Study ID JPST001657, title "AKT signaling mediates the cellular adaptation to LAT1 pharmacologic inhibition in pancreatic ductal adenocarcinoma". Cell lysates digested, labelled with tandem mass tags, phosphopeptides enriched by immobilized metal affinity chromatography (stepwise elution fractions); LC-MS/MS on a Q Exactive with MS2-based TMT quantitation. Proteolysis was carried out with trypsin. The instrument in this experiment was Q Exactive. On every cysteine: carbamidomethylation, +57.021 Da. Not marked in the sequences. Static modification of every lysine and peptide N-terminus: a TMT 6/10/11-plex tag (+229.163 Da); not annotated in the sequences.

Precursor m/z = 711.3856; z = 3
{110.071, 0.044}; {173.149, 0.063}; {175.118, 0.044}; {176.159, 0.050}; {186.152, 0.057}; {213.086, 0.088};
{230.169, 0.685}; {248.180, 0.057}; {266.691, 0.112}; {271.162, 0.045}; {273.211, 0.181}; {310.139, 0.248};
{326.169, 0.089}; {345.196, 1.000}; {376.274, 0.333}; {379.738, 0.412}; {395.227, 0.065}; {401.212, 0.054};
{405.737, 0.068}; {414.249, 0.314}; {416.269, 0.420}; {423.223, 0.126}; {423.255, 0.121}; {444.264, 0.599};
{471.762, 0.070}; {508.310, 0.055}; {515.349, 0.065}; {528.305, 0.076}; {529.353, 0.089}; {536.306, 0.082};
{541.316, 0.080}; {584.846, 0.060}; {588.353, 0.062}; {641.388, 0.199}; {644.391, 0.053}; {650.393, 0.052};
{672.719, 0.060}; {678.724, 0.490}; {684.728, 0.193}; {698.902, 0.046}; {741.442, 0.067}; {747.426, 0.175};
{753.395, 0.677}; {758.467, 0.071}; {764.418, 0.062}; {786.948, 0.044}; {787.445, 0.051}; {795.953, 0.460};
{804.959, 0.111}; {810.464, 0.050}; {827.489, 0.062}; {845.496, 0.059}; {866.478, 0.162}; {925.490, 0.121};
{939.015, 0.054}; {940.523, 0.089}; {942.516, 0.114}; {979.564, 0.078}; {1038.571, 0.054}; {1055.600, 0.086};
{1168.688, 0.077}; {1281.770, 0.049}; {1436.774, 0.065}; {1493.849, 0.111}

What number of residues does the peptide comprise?
Residue count: 14.

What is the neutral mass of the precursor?
Using (m/z − 1.00728) × 3, the mass is 2131.135 Da.

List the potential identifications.
DVPPDILLDS[Phospho]PERK
Reliability: 99%

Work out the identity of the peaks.
y1	376.27
y2^2+	266.69
y4	758.47
y4^2+	379.74
b1	345.20
b2	444.26
b3	541.32
b5	753.40
b6	866.48
b7	979.56
y2-NH3	515.35
y3-NH3	644.39
y4-NH3	741.44
y5-H3PO4	827.49
y5-H3PO4^2+	414.25
y6-H3PO4	942.52
y6-H3PO4^2+	471.76
y7-H3PO4	1055.60
y7-H3PO4^2+	528.31
y8-H3PO4	1168.69
y8-H3PO4^2+	584.85
y9-H3PO4	1281.77
y9-H3PO4^2+	641.39
y10-H3PO4^2+	698.90
y11-H3PO4	1493.85
y11-H3PO4^2+	747.43
y12-H3PO4^2+	795.95
y13-H3PO4^2+	845.50
a2	416.27
prec-H3PO4^3+	678.72
PD internal	213.09
PPD internal	310.14
PDI internal	326.17
PPDI internal	423.22
PPDIL internal	536.31
cleaved tag	230.17